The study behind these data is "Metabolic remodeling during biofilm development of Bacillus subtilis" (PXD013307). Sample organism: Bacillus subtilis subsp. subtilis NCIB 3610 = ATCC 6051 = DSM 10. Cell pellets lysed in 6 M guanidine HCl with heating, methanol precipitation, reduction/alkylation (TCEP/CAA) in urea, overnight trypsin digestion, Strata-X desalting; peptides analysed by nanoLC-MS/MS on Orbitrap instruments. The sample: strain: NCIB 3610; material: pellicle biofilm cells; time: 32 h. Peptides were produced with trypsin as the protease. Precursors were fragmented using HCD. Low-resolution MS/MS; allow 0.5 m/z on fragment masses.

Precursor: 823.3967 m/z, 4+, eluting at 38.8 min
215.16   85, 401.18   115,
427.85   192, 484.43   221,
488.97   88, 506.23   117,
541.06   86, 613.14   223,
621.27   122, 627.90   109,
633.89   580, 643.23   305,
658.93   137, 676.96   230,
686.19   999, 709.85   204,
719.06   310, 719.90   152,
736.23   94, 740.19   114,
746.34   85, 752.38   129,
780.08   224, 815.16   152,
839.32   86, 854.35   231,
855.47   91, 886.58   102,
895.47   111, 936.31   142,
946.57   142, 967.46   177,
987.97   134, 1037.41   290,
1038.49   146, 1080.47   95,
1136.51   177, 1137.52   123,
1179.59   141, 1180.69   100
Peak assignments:
506.23 y5
621.27 y6
736.23 y7
936.31 y9
1037.41 y10
1136.51 y11
987.97 y18^2
401.18 b3
613.14 b5
854.35 b7
427.85 b7^2
967.46 b8
484.43 b8^2
1080.47 b9
541.06 b9^2
1179.59 b10
895.47 b15^2
643.23 b16^3
686.19 b17^3
719.06 b18^3
886.58 b15-H2O^2
658.93 b11^2 or y18^3
855.47 b7 13C
1038.49 y10 13C
1137.52 y11 13C
1180.69 b10 13C
Potential peptides:
  ERDPDIQIIVHPEC[+57.0215]SHEVVTLSDDNGSTK [99%]
PTMs: carbamidomethylation on C14; Molecular formula: C137H220N40O52S; Monoisotopic mass: 3289.5521 Da; Bond coverage: 16 of 28; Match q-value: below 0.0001; Protein: Quinolinate synthase (nadA, Q9KWZ1); Species: Bacillus subtilis; Stretches of unproven order: E1-D3, P4-D5, I6-Q7, P12-S15, L21-S22, N25-K29